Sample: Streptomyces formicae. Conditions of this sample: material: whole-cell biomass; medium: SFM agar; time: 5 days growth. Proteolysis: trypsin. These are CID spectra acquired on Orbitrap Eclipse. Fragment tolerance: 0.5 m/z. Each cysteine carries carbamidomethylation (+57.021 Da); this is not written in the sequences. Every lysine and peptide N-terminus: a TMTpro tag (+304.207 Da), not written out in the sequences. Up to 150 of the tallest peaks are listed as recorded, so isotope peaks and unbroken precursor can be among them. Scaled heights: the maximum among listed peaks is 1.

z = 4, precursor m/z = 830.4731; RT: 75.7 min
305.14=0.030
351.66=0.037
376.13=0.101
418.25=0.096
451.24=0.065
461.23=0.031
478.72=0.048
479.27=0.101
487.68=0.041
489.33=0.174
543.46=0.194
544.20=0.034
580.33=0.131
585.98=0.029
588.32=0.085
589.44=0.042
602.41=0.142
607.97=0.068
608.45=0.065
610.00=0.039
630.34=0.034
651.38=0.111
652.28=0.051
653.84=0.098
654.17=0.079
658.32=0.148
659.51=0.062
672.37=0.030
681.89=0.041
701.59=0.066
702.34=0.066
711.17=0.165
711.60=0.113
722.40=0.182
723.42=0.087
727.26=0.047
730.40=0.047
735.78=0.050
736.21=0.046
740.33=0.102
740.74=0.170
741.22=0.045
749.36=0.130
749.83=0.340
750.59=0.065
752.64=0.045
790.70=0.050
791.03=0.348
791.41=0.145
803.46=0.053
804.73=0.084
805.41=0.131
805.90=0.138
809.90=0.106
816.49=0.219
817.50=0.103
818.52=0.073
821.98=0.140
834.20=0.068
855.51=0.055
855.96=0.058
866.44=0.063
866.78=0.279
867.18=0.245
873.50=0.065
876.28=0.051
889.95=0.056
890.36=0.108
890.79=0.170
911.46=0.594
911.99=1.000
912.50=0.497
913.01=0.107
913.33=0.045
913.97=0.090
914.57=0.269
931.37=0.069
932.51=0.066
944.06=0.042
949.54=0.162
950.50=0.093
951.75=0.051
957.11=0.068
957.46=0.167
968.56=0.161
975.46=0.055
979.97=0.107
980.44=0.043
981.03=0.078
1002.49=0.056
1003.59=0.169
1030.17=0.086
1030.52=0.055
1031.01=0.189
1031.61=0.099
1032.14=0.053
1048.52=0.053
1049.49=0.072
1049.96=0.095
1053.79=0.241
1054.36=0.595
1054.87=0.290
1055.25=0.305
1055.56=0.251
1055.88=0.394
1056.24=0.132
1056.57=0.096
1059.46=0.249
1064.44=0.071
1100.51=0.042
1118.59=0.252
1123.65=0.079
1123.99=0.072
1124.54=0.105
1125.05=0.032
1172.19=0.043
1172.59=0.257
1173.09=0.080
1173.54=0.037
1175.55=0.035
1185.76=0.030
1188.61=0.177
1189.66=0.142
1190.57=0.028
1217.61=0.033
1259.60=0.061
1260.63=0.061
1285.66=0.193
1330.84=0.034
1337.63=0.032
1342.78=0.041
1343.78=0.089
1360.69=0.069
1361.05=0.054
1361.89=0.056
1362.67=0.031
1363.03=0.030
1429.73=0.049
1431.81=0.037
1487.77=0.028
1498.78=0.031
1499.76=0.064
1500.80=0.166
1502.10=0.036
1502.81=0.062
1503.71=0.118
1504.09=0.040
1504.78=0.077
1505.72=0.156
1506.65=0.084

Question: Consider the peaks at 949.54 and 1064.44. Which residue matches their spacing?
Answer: The spacing of 114.90 matches aspartate (D), whose residue mass is 115.03.

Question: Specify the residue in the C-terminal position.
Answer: Lysine, K.

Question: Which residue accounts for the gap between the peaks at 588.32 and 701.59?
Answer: Gap: 113.27 | Match: leucine or isoleucine (L/I) | Residue mass: 113.08

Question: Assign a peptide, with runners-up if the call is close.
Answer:
1. IAVLDTGVDATHPDLKDQVAAEK, almost certain

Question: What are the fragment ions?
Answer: 418.25 is b_1, 451.24 is y_1, 489.33 is b_2, 580.33 is y_2, 588.32 is b_3, 589.44 is b_3 isotope, 651.38 is y_3, 652.28 is y_3 isotope, 653.84 is y_12^3+, 701.59 is b_4, 711.17 is y_14^3+, 722.40 is y_4, 723.42 is y_4 isotope, 749.83 is b_12^2+ or y_15^3+, 791.03 is b_17^3+, 803.46 is y_5-18, 816.49 is b_5, 817.50 is b_5 isotope, 890.36 is b_20^3+, 911.46 is y_11^2+ or y_20^3+, 949.54 is y_6, 950.50 is y_6 isotope, 979.97 is y_12^2+, 1031.01 is y_13^2+, 1064.44 is y_7, 1123.65 is y_15^2+, 1173.09 is y_16^2+, 1188.61 is b_9, 1189.66 is b_9 isotope, 1259.60 is b_10, 1360.69 is b_11

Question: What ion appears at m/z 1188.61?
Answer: The signal at m/z 1188.61 is annotated b_9: the first 9 residues (IAVLDTGVD), charge 1+.

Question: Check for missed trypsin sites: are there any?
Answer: Yes, 1; the enzyme did not cut after K16.